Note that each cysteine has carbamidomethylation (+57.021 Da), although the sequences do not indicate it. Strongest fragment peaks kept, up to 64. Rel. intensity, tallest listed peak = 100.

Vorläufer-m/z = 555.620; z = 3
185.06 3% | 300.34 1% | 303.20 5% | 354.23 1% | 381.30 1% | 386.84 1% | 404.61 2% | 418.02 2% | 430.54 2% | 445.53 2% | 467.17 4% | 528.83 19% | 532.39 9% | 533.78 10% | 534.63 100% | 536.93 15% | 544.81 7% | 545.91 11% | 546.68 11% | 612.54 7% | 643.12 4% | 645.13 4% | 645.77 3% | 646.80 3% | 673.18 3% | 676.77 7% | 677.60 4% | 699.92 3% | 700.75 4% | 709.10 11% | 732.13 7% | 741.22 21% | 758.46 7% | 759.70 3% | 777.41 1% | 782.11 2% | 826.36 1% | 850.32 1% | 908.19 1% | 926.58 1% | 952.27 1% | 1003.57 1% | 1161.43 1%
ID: AIEKM(ox)NGM(ox)LLNDRK
Confidence in the match: secure
Modifications: oxidation on M5 and oxidation on M8
Bond coverage: 6 of 13
Neutral mass: 1663.838 Da
Fragment matches:
- 185.06: b2
- 303.20: y2
- 532.39: y4
- 612.54: y10^2+
- 676.77: y11^2+
- 741.22: y12^2+
- 758.46: y6

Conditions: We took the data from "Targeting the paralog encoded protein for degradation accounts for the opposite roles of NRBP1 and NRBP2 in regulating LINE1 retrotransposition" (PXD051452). The sample material stems from Homo sapiens. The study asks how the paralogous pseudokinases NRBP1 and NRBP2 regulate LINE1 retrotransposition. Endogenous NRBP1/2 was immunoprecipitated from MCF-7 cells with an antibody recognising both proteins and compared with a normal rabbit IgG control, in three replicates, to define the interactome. The protein sample was treated with trypsin for digestion. Expect fragment mass errors of up to 0.5 m/z.